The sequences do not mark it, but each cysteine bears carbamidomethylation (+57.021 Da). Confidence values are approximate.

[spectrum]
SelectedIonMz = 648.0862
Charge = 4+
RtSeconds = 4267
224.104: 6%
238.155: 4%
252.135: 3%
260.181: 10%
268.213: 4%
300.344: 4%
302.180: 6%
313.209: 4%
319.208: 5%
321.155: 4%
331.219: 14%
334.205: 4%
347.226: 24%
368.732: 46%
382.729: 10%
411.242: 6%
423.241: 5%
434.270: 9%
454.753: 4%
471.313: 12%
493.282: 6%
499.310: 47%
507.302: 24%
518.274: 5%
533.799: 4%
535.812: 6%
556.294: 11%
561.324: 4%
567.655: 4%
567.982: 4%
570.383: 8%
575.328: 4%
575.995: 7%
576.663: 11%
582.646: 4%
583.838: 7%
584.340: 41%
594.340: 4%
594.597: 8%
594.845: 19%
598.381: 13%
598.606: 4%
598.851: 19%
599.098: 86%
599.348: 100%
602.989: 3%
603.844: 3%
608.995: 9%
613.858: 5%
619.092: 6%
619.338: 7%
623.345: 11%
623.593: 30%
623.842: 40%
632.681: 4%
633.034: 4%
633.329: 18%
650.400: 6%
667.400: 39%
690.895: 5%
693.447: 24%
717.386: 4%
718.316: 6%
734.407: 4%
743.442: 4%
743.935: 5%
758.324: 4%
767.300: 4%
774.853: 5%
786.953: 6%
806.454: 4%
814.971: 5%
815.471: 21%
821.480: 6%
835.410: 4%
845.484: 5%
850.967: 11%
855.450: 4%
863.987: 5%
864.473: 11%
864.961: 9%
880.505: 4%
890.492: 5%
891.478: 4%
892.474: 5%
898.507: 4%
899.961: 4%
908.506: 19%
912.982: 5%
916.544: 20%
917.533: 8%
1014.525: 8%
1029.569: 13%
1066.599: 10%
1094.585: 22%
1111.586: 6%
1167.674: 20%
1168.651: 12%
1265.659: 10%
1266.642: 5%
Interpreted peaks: 434.270 = y3 +PWK[Label:2H(4)], 693.447 = y5 +PR[Label:13C(6)], 347.226 = y5++, 1014.525 = y8 +PGS[Phospho], 1111.586 = y9 +P, 556.294 = y9++, 1265.659 = y11 +PG, 633.329 = y11++, 864.473 = y15++, 912.982 = y16++ +P, 608.995 = y16+++, 260.181 = b2 +R[Label:13C(6)]P, 331.219 = b3 +A, 499.310 = b5 +PA, 598.381 = b6 +V, 319.208 = y2-H2O, 916.544 = y8-H3PO4, 507.302 = y9-H3PO4++, 535.812 = y10-H3PO4++, 1167.674 = y11-H3PO4, 584.340 = y11-H3PO4++, 650.400 = y12-H3PO4++, 743.442 = y13-H3PO4++, 786.953 = y14-H3PO4++, 815.471 = y15-H3PO4++, 855.450 = y15-H2O++, 863.987 = y16-H3PO4++, 313.209 = b3-H2O, 411.242 = b4-NH3, 667.400 = b7-H3PO4, 334.205 = b7-H3PO4++, 382.729 = b8-H3PO4++, 821.480 = b9-H3PO4, 908.506 = b10-H3PO4, 454.753 = b10-H3PO4++, 1094.585 = b11-H3PO4, 613.858 = b12-H3PO4++, 690.895 = b14-H3PO4++, 899.961 = b18-H3PO4++, 471.313 = a5, 570.383 = a6, 623.593 = parent-H3PO4++++, 252.135 = internal-PGP, 623.842 = parent-H3PO4++++ isotope
Candidates, best first:
1. R[Label:13C(6)]PAPAVS[Phospho]PGSWK[Label:2H(4)]PGPPGS[Phospho]PR[Label:13C(6)]PWK[Label:2H(4)]: confident, 99%
Precursor error: +2.3 ppm
Matched intensity: 52%
Bond coverage: 11 of 22
Protein: Chromosome alignment-maintaining phosphoprotein 1 (CHAMP1, Q96JM3)
Residues: 302-324
Neutral mass: 2588.316 Da
Stretches of unproven order: R1-P2, P4-A5, G9-K12, P13-G14, P16-S18, P19-R20, P21-K23

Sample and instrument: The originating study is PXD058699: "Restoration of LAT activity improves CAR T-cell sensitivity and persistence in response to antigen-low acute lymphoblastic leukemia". In terms of species, the sample is from Homo sapiens. The sample: strain: Jurkat (CD22BBz CAR clone) co-incubated with NALM6; material: cells; time: 15 min co-incubation; extract: phosphopeptides (TiO2 and Fe-NTA enrichment); fraction: high pH fraction 11. Peptides were generated by digestion with trypsin. Note that the data were acquired on Q Exactive HF-X with HCD fragmentation.